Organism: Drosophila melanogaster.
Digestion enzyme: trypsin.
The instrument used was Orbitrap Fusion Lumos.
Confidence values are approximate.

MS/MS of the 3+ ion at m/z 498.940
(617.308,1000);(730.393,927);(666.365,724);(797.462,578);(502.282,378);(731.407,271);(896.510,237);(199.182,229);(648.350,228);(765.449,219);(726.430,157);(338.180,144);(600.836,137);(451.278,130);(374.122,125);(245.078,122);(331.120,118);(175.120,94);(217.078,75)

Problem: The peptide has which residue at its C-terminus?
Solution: Arginine [R].

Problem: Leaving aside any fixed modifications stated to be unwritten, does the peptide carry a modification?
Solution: No, nothing to report.

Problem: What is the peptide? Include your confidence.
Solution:
#1 HSILSQVLDQQAR - near certain

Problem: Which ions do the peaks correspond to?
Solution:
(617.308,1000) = y5;(730.393,927) = y6;(666.365,724) = b6;(797.462,578) = none;(502.282,378) = y4;(731.407,271) = none;(896.510,237) = none;(199.182,229) = none;(648.350,228) = b6-H2O;(765.449,219) = none;(726.430,157) = none;(338.180,144) = none;(600.836,137) = none;(451.278,130) = b4;(374.122,125) = none;(245.078,122) = none;(331.120,118) = none;(175.120,94) = y1;(217.078,75) = none

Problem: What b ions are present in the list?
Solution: b4 and b6.